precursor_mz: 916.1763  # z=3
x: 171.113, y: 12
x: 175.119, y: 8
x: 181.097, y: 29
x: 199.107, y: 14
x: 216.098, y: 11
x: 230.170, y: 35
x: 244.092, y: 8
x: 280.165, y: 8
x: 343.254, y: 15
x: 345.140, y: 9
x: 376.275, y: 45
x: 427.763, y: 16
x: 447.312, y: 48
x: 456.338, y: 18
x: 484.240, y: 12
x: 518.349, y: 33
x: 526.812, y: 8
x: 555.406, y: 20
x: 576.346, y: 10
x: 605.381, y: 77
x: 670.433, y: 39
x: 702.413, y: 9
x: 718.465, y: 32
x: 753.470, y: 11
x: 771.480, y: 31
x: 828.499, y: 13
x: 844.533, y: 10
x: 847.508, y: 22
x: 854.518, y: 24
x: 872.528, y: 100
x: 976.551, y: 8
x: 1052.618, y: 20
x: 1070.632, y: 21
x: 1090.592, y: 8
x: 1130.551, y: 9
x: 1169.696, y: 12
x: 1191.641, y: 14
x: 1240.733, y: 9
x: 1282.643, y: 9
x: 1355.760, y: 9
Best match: [TMT6plex]-LLVDTTPTVADTVTNEEISAAK[TMT6plex] - firm
Elemental formula: C114[13C]8H206N26[15N]2O42 | Mass error: +0.6 ppm | Explained intensity: 89% | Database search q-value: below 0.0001 | Residues whose order the peaks leave open: P7-T8, T12-V13
Fragment matches: 171.11 = internal VA, 181.10 = internal TP-H2O, 199.11 = internal TP, 216.10 = internal TN, 230.17 = cleaved tag, 244.09 = internal NE, 343.25 = b1, 345.14 = internal TNE, 376.28 = y1, 447.31 = y2, 456.34 = b2, 484.24 = internal PTVAD, 518.35 = y3, 555.41 = b3, 605.38 = y4, 670.43 = b4, 718.47 = y5, 753.47 = b5-H2O, 771.48 = b5, 844.53 = a6, 847.51 = y6, 854.52 = b6-H2O, 872.53 = b6, 976.55 = y7, 1052.62 = b8-H2O, 1070.63 = b8, 1090.59 = y8, 1169.70 = b9, 1191.64 = y9, 1240.73 = b10, 1355.76 = b11

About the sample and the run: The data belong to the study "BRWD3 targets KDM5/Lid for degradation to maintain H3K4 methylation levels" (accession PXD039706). The sample was obtained from Drosophila melanogaster. Sample conditions: material: embryos; time: 18-24 h after egg laying; extract: anti-HA immunoprecipitation; mixed conditions: BRWD3-HA IP and Oregon-R control IP, 3 replicates each. Proteins were digested with trypsin. Mass spectrometer Orbitrap Fusion, fragmentation HCD.